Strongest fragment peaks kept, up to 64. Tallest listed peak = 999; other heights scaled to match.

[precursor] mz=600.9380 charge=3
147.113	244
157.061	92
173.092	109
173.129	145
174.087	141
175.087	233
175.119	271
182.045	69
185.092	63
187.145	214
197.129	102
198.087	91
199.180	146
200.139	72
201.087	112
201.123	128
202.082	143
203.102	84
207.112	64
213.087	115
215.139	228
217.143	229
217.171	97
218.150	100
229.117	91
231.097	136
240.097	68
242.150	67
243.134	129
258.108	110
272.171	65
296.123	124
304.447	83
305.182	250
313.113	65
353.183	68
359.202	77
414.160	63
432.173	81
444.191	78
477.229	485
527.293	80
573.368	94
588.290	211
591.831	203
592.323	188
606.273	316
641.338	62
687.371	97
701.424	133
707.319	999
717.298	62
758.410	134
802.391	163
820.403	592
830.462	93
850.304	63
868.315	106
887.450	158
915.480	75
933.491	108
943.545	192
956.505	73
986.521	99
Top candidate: NSTEC(cys)TLILTEGDSAK
Probability: 85%
Other candidates: something else (15%)
Modified residues: cysteinylation on C5 | Elemental formula: C71H121N19O31S2 | Calculated mass: 1799.7917 Da | Precursor error: +0.2 ppm | Matched intensity: 52% | Cleavages seen: 10 of 15 | Order taken from the database: N1-S2, T3-E4, C5-L7, G12-D13
Labelled peaks: 707.319 y7 | 820.403 y8 | 477.229 y5 | 606.273 y6 | 305.182 y3 | 147.113 y1 | 215.139 int. TL | 187.145 int. TL-CO | 802.391 y8-H2O | 202.082 b2 | 174.087 a2 | 231.097 int. TE | 201.123 y2-NH3 | 213.087 int. TE-H2O | 933.491 y9 | 868.315 b7 | 197.129 int. TL-H2O | 218.150 y2 | 203.102 int. TE-CO | 432.173 b4 | 915.480 y9-H2O | 200.139 y2-H2O | 414.160 b4-H2O | 850.304 b7-H2O

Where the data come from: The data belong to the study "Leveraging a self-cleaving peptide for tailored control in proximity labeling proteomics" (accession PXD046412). The analysed material came from Homo sapiens. Experimental condition: material: cells; extract: streptavidin pull-down of biotinylated proteins. Digested with trypsin. The data come from Q Exactive HF. Where isotope peaks gave a fragment's charge, it was converted to its singly charged m/z.